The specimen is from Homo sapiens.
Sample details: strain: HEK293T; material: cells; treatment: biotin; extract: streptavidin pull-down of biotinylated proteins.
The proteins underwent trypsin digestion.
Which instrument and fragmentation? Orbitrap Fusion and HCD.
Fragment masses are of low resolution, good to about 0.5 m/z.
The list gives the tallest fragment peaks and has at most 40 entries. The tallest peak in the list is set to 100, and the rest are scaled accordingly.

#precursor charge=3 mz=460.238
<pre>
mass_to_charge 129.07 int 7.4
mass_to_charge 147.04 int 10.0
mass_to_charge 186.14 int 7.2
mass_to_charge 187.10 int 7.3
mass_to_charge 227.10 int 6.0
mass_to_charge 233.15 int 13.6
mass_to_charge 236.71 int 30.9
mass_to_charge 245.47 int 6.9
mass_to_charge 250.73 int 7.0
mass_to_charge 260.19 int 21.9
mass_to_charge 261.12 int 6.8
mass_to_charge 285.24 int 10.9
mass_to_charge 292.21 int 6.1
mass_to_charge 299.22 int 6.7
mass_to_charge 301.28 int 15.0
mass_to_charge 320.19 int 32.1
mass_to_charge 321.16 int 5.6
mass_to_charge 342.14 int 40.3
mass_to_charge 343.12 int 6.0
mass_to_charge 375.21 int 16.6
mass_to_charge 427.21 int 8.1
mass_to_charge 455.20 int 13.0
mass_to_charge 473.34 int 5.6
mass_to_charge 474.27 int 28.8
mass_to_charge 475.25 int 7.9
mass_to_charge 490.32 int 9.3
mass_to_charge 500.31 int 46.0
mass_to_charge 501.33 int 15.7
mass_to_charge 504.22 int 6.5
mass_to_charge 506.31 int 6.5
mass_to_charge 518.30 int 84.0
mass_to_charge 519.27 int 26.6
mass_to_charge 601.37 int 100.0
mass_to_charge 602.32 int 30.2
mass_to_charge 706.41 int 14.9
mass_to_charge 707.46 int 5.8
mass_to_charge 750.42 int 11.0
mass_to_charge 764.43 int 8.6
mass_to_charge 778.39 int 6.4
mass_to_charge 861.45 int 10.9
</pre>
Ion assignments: 147.04 is y1; 260.19 is y2; 299.22 is b5-H2O++; 301.28 is y5++; 320.19 is b2; 375.21 is y3; 490.32 is a4; 500.31 is b4-H2O; 501.33 is b4-H2O M+1; 504.22 is y4; 518.30 is b4; 519.27 is b4 M+1; 601.37 is y5; 602.32 is y5 M+1; 750.42 is a6; 764.43 is y6; 778.39 is b6; 861.45 is y7
Putative peptide: RYPTPYPEDLK, 95%
Modifications: none
Formula: C64H95N15O19
Calculated monoisotopic mass: 1377.6929 Da
Intensity explained: 64%
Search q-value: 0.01
Protein: Leucine-rich repeat-containing protein 7 (LRRC7, Q96NW7)
Precursor neutral mass: 1377.692 Da
Residues the ladder does not order: R1-Y2, P3-T4